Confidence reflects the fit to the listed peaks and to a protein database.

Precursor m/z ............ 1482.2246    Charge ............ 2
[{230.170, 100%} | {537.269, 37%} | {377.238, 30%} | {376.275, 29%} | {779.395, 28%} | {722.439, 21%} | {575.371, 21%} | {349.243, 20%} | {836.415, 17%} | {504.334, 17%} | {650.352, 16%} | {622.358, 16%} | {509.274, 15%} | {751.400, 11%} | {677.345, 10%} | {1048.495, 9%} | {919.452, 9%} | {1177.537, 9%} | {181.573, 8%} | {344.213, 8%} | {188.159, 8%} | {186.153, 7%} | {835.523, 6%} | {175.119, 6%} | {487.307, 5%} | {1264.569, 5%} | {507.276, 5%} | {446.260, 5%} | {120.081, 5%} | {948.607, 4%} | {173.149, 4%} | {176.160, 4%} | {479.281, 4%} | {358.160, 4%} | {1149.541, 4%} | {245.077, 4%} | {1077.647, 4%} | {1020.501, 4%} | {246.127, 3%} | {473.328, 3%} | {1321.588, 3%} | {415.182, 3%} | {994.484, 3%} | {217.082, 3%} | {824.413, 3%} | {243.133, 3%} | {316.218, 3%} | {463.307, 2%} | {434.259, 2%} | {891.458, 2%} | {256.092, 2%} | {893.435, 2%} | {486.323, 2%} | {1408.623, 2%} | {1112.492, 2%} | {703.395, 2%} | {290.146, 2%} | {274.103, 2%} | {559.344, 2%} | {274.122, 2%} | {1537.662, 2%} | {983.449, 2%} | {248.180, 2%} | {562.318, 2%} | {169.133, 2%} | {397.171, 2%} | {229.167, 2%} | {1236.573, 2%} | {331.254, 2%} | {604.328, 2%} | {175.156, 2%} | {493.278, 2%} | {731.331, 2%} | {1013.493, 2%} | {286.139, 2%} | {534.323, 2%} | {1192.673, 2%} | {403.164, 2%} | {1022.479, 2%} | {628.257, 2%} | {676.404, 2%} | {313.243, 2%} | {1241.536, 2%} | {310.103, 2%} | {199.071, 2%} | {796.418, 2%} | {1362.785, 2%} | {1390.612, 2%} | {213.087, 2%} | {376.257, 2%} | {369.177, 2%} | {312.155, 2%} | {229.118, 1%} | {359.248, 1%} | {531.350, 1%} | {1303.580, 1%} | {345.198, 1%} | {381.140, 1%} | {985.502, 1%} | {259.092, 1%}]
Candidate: (+229.16)-FC(+57.02)LEGM(+15.99)EESGSEGLDELIFAQK(+229.16)
Confidence: 0.99
PTMs: a TMT 6/10/11-plex tag on the N-terminus, carbamidomethylation on C2, oxidation on M6 and a TMT 6/10/11-plex tag on K22
Molecular formula: C123[13C]8H205N27[15N]2O44S2
Calculated monoisotopic mass: 2962.4346 Da
Explained intensity: 76%
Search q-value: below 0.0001
Neutral mass: 2962.435 Da
Order taken from the database: S9-E12, G13-L14
Peaks accounted for: {"imm F": 120.08, "int ES-H2O": 199.07, "int ES": 217.08, "int LD": 229.12, "intact tag": 230.17, "int LE": 243.13, "int DE": 245.08, "int C(+57.02)L-CO": 246.13, "int ESG-H2O": 256.09, "int EE": 259.09, "int ESG": 274.10, "int C(+57.02)L": 274.12, "int GLD": 286.14, "a1": 349.24, "int LDE": 358.16, "y1-NH3": 359.25, "y1": 376.28, "b1": 377.24, "int C(+57.02)LE": 403.16, "int EGLD": 415.18, "y2-H2O": 486.32, "y2-NH3": 487.31, "y2": 504.33, "a2": 509.27, "b2": 537.27, "y3": 575.37, "a3": 622.36, "b3": 650.35, "y4": 722.44, "a4": 751.40, "b4": 779.40, "y5": 835.52, "b5": 836.42, "b6-CH4SO": 919.45, "y6": 948.61, "b6": 983.45, "b7-CH4SO": 1048.50, "y7": 1077.65, "b7": 1112.49, "b8-CH4SO": 1177.54, "y8": 1192.67, "b8": 1241.54, "b9-CH4SO": 1264.57, "b10-CH4SO": 1321.59, "y10": 1362.79, "b11-CH4SO": 1408.62, "b12-CH4SO": 1537.66}

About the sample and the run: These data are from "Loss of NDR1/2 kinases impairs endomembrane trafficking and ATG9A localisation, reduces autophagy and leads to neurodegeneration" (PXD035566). This one is from Mus musculus. Sample conditions: strain: C57BL/6J background; material: hippocampus; time: postnatal day 20; extract: total proteome (phospho-enrichment flow-through), high-pH reversed-phase fraction; tmt mix: 5 control and 5 Ndr1/2 double knockout hippocampi; fraction: high-pH fraction 4. The proteins underwent trypsin digestion. Peptides were fragmented with HCD and the spectra were recorded on Orbitrap Eclipse.